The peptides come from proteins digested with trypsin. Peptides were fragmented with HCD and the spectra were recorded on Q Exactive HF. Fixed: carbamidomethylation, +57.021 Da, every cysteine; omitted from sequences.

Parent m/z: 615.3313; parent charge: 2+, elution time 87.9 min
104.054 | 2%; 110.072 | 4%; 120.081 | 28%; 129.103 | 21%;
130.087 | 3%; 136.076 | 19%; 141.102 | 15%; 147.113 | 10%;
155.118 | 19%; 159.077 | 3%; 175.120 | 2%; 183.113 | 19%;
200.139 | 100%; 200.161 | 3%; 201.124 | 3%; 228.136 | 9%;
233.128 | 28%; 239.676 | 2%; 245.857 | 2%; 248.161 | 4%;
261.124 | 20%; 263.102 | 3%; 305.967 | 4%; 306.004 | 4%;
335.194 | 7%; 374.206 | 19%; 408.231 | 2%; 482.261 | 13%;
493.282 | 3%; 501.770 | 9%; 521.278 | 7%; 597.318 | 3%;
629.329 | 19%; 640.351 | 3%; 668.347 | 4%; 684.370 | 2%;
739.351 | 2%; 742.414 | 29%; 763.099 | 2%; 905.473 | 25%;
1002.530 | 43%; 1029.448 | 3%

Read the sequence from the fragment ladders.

Precursor m/z = 615.3313, charge = 2+, neutral mass = 1228.648 Da.

y ladder as read from the C-terminus, with water plus a proton (19.018) as the base:
y1 147.113: +128.095 = K
y2 248.161: +101.048 = T
y3 335.194: +87.033 = S
y4 482.261: +147.067 = F
y5 629.329: +147.068 = F
y6 742.414: +113.085 = L/I
y7 905.473: +163.059 = Y
y8 1002.530: +97.057 = P
Going from the last y ion to the whole peptide (MH+): 227.13 = a gap that could be A + R, or L/I + N, or Q + V

These steps get as far as [227.13]PYLFFSTK, leaving the gaps open. I and L are not distinguished.

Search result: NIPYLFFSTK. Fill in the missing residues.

The gap of 227.13 is NI, calculated 227.127.
Its calculated mass is 1228.649 Da, and the precursor gives 1228.648.

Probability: 99%
Peak assignments:
200.139	a(2)
1002.530	y(8)
742.414	y(6)
120.081	imm F
233.128	internal PY-CO
905.473	y(7)
129.103	y(1)-H2O
261.124	internal PY
374.206	internal IPY
136.076	imm Y
629.329	y(5)
482.261	y(4)
147.113	y(1)
501.770	y(8)(2+)
228.136	b(2)
335.194	y(3)
521.278	internal PYLF
668.347	internal PYLFF
248.161	y(2)
130.087	y(1)-NH3
408.231	internal LFF